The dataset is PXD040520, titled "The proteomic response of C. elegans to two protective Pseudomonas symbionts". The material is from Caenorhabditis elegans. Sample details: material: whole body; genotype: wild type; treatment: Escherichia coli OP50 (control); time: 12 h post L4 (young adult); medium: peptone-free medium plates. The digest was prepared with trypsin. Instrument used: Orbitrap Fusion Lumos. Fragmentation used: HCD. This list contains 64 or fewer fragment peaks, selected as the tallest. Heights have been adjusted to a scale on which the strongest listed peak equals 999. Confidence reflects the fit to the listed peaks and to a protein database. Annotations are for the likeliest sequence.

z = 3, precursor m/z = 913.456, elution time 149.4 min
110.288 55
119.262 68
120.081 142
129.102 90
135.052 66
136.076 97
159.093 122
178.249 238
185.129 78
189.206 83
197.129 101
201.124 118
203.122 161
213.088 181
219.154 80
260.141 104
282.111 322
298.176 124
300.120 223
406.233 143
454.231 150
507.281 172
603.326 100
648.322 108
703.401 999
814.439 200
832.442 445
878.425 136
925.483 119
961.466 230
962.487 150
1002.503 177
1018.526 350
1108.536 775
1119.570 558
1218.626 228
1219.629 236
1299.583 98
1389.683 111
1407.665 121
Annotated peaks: 406.233 = y4, 507.281 = y5 +T, 703.401 = y7 +PV, 832.442 = y8 +E, 1018.526 = y9 +W, 1119.570 = y10 +T, 1218.626 = y11 +V, 961.466 = b8, 1108.536 = b9 +F, 1407.665 = b12 +PDS, 129.102 = y1-H2O, 814.439 = y8-H2O, 197.129 = internal PV, 201.124 = internal SL, 213.088 = internal PD, 282.111 = internal PDS-H2O, 298.176 = internal PVT, 300.120 = internal PDS, 120.081 = F immonium, 159.093 = W immonium, 1219.629 = y11 isotope
Potential peptides:
  KDVFQDDLFPDSLVTWEPVTTGTK (90%)
Formula: C125H188N28O41; Share of listed intensity explained: 73%; Bonds covered: 10 of 23; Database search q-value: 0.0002; Species: Caenorhabditis elegans; Observed mass: 2737.346 Da; Order taken from the database: K1-L8, P10-S12, P18-V19, T21-K24